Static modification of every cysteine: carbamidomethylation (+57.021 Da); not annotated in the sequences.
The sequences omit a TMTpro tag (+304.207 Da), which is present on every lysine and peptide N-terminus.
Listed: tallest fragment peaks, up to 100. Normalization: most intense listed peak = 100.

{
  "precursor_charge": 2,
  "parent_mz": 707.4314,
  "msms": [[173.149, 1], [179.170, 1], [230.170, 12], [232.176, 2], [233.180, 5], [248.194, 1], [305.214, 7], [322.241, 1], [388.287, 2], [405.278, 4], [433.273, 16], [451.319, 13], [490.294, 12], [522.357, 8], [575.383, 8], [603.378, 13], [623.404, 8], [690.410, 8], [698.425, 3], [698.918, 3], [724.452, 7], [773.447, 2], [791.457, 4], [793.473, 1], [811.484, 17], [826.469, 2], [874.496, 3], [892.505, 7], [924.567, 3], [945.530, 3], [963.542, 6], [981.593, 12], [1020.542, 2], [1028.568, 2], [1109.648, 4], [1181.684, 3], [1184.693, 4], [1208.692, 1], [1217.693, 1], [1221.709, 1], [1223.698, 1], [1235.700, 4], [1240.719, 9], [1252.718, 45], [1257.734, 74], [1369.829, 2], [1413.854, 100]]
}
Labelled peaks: y1 +K at 451.32 | y2 +A at 522.36 | y3 +T at 623.40 | y4 +T at 724.45 | y5 +S at 811.48 | y6 +I at 924.57 | y7 +G at 981.59 | b1 +Q at 433.27 | b2 +G at 490.29 | b3 +I at 603.38 | b4 +S at 690.41 | b5 +T at 791.46 | b6 +T at 892.51 | b7 +A at 963.54 | y5-H2O at 793.47 | b5-H2O at 773.45 | b6-H2O at 874.50 | b7-H2O at 945.53 | a1 at 405.28 | a3 at 575.38 | prec-H2O²⁺ at 698.43 | prec-NH3²⁺ at 698.92 | prec at 1413.85 | tag ion at 305.21
First choice: QGISTTAK, 99%
Modified residues: only the fixed ones
Molecular formula: C49[13C]14H110N12[15N]4O19
Calculated monoisotopic mass: 1412.8484 Da
Intensity explained: 59%
Bonds covered: 7 of 7
Order taken from the database: none

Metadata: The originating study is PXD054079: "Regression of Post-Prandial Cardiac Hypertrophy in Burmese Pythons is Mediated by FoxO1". This one is from Python bivittatus. Sample details: material: heart ventricle tissue; mixed: pooled feeding timepoints (TMT multiplex). Proteolysis was carried out with trypsin. Source instrument: Q Exactive HF-X. Fragments with a clear isotope pattern were recalculated as singly charged ions.